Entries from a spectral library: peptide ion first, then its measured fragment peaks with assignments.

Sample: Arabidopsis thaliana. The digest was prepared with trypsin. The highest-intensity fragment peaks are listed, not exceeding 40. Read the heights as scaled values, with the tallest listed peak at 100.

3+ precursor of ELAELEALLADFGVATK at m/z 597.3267
147.112 : 9 "y1"
185.128 : 6 "internal LA"
197.128 : 5
199.180 : 4
201.087 : 13 "internal AE"
215.139 : 15 "a2"
229.134 : 4
243.133 : 17 "b2"
248.160 : 10 "y2"
265.117 : 4
296.161 : 8 "b3-H2O"
314.170 : 26 "b3"
319.199 : 24 "y3"
372.174 : 4 "internal ELE"
391.159 : 5 "internal ADFG"
418.268 : 4 "y4"
425.202 : 21 "b4-H2O"
427.254 : 5 "internal LAEL"
443.213 : 16 "b4"
472.289 : 4
475.285 : 24 "y5"
490.228 : 8
511.267 : 5
514.249 : 10
538.285 : 10 "b5-H2O"
556.296 : 10 "b5"
622.356 : 32 "y6"
627.332 : 13
643.298 : 11
667.330 : 17 "b6-H2O"
685.338 : 15 "b6"
737.378 : 65 "y7"
740.414 : 9
756.377 : 37 "b7"
790.402 : 4 "y8-H2O"
808.418 : 100 "y8"
851.432 : 5
869.459 : 19 "b8"
901.512 : 10
921.502 : 42 "y9"
Confidence: firm, 99%

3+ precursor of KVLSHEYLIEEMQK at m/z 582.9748
147.113 : 25 "y1"
175.087 : 17
183.149 : 18
216.123 : 46
258.145 : 41 "y2-NH3"
275.169 : 27 "y2"
283.177 : 23 "b5(2+)"
339.184 : 33 "b6-NH3(2+)"
347.698 : 50 "b6(2+)"
354.142 : 17 "internal SHE"
375.768 : 96
406.213 : 41 "y3"
415.232 : 37
420.716 : 35 "b7-NH3(2+)"
429.229 : 44 "b7(2+)"
471.777 : 31
476.318 : 92
485.274 : 26
535.256 : 35 "y4"
565.346 : 21 "b5"
577.298 : 23 "precursor-NH3(3+)"
630.289 : 27
660.322 : 36 "y10(2+)"
664.295 : 75 "y5"
694.390 : 21 "b6"
704.339 : 19
707.848 : 19
760.372 : 45 "y12(2+)"
777.385 : 100 "y6"
809.912 : 37 "y13(2+)"
810.401 : 16
816.447 : 19
857.453 : 24 "b7"
868.558 : 37
890.466 : 54 "y7"
953.517 : 22 "b8-NH3"
970.538 : 37 "b8"
982.582 : 55
1053.532 : 63 "y8"
1182.567 : 16 "y9"
Confidence: firm, 99%

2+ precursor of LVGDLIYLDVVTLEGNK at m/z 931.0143
185.163 : 22 "a2"
199.179 : 4 "internal LI-CO"
213.156 : 14 "b2"
227.174 : 6 "internal LI"
229.116 : 4 "internal DL"
272.123 : 7 "internal VGD"
286.137 : 13 "internal GDL"
318.174 : 8 "y3"
342.199 : 5 "internal DLI"
357.212 : 5 "a4"
371.226 : 4
385.205 : 21 "b4"
399.221 : 18 "internal GDLI"
447.215 : 8 "y4"
452.282 : 3
453.267 : 8
470.295 : 13 "a5"
480.278 : 3 "b5-H2O"
498.288 : 21 "b5"
512.304 : 6
560.299 : 8 "y5"
566.351 : 4
583.376 : 6 "a6"
611.373 : 6 "b6"
633.362 : 4
661.348 : 23 "y6"
675.367 : 4
685.382 : 5
760.413 : 12 "y7"
774.432 : 5 "b7"
859.487 : 11 "y8"
895.511 : 3
915.445 : 5
958.525 : 4
974.508 : 30 "y9"
1087.590 : 37 "y10"
1250.652 : 100 "y11"
1363.737 : 41 "y12"
1476.820 : 10 "y13"
1648.869 : 25 "y15"
Confidence: good, 90%

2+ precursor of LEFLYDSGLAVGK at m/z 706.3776
186.123 : 12 "y2-H2O"
196.107 : 4
197.128 : 9
201.122 : 21
204.134 : 14 "y2"
215.138 : 41 "a2"
216.097 : 7
218.149 : 10
229.118 : 10
233.165 : 21 "internal FL-CO"
243.133 : 79 "b2"
261.158 : 10 "internal FL"
277.138 : 5
283.139 : 20
301.150 : 8
303.202 : 13 "y3"
310.212 : 4
333.176 : 7
374.239 : 14 "y4"
390.201 : 41 "b3"
444.207 : 8
503.281 : 4 "b4"
544.342 : 7 "y6"
552.335 : 4
556.344 : 5
607.268 : 4
631.377 : 21 "y7"
665.422 : 12
691.340 : 9
746.401 : 44 "y8"
801.468 : 11
804.425 : 10
863.455 : 9
909.464 : 100 "y9"
914.558 : 16
967.486 : 16
1022.547 : 36 "y10"
1110.672 : 91
1169.619 : 43 "y11"
1182.572 : 5
Confidence: firm, 99%

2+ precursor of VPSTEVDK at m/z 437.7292
147.112 : 8 "y1"
157.097 : 2 "internal PS-CO"
169.133 : 7 "a2"
171.076 : 2
173.091 : 2
175.119 : 10
183.112 : 3
185.091 : 5 "internal PS"
197.128 : 5 "b2"
201.124 : 6 "internal EV-CO"
212.103 : 2
229.119 : 2 "internal EV"
262.138 : 10 "y2"
264.124 : 2
268.128 : 2
300.117 : 3
318.131 : 2
361.207 : 7 "y3"
370.182 : 8
379.188 : 2 "y7-H2O(2+)"
388.194 : 100 "y7(2+)"
402.244 : 2
415.182 : 6 "internal PSTE"
460.248 : 6
490.249 : 3 "y4"
514.246 : 6 "b5"
562.762 : 4
591.296 : 13 "y5"
629.278 : 8 "internal PSTEVD"
645.330 : 14
646.322 : 4
660.326 : 6
660.441 : 2
674.344 : 2
678.332 : 54 "y6"
688.311 : 2
742.350 : 3
760.353 : 32
761.341 : 10
775.380 : 39 "y7"
Confidence: firm, 99%